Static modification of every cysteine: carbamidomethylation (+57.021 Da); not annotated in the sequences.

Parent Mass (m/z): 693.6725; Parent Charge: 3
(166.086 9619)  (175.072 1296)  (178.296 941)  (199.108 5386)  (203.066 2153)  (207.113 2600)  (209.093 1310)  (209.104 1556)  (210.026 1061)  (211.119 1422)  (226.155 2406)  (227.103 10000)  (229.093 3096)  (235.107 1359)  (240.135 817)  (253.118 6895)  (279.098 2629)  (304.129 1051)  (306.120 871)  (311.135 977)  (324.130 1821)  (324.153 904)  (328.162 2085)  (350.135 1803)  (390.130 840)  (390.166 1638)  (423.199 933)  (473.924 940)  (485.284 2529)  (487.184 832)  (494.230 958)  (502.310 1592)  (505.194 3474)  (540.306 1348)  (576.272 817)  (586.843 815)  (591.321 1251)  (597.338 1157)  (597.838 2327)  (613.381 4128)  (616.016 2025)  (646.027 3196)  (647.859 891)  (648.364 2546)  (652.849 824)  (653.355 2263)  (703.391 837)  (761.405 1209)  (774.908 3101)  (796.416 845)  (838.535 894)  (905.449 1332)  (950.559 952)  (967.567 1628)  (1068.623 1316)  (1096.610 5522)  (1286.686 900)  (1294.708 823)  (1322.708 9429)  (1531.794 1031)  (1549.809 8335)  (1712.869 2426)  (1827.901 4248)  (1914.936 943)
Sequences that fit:
1) ARKEKPKEEPEPEYDSF (confident, 99%)
Chemical formula: C92H139N23O32
Error: +0.0 ppm
Share of listed intensity explained: 41%
Backbone bonds with an ion: 10 of 16
Protein: Nucleic acid-binding, OB-fold protein (CELE_D1007.8, Q9TXQ8)
Protein's organism: Caenorhabditis elegans
Neutral mass: 2077.996 Da
Peak annotations:
mz,ion
166.086,y1+
1322.708,b11+
253.118,y2+
1096.610,b9+
613.381,b5+
505.194,int(PEYD)
774.908,b13++
485.284,b4+
350.135,y3-H2O+
390.166,int(PEY)
967.567,b8+
211.119,b2-NH3+
235.107,y2-H2O+
905.449,b15-NH3++
1068.623,a9+
597.338,b10++
1531.794,b13-NH3+
838.535,b7+
652.849,b11-H2O++
1294.708,a11+

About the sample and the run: The origin of the sample is Caenorhabditis elegans. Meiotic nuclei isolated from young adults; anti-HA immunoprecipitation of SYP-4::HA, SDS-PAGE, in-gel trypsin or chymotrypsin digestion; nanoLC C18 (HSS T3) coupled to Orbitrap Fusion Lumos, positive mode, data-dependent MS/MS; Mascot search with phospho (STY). Conditions of this sample: strain: syp-4::ha(ie29); gfp::cosa-1(meIs8); genotype: HA-tagged SYP-4, GFP-tagged COSA-1; material: meiotic nuclei from germline; time: young adult (48 hours after L1); medium: peptone-enriched nematode growth medium with E. coli OP50; treatment: bait: anti-HA antibody (SYP-4::HA); extract: anti-HA immunoprecipitation, in-gel digestion. The proteins were cleaved with chymotrypsin.